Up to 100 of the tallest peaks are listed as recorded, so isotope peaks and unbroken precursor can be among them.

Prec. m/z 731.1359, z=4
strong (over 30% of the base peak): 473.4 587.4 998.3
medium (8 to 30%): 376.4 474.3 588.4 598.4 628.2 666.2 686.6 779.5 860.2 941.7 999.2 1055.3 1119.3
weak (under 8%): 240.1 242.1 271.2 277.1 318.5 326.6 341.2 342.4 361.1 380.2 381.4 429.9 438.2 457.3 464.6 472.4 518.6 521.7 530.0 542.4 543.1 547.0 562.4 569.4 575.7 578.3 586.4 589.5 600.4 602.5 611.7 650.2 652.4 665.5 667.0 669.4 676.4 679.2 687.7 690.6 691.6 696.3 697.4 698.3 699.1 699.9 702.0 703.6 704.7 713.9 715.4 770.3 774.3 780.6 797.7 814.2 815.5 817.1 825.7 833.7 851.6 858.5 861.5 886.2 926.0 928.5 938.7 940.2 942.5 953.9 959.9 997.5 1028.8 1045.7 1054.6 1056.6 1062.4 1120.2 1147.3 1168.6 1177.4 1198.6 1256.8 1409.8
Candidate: [TMT6plex]-AYMGIDTAHDLEGDYILQVNPK[TMT6plex]
Certainty: 0.99
Formula: C125[13C]8H207N29[15N]2O40S
Mass error: +3.4 ppm
Explained intensity: 52%
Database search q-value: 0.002
Precursor neutral mass: 2920.514 Da
Fragment assignments:
y(2): 473.4
y(3): 587.4
b(16)++: 998.3
b(15)++: 941.7
y(3) isotope: 588.4
b(14)++: 860.2
y(4): 686.6
y(2) isotope: 474.3
y(1): 376.4
b(4): 652.4
y(4) isotope: 687.7
b(17)++: 1054.6
y(3)-H2O: 569.4

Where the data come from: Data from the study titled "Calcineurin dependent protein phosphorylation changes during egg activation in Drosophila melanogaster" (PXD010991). Organism(s): Drosophila melanogaster. Sample details: material: mature oocytes and activated unfertilized eggs (mixed in TMT set); extract: global proteome (high-pH reversed-phase fractions combined); mixed conditions: control and calcineurin-perturbed germline, oocyte and activated egg. Peptides were produced with trypsin as the protease. The measurements were made on Orbitrap Fusion. Fragment m/z values are accurate only to about 0.5.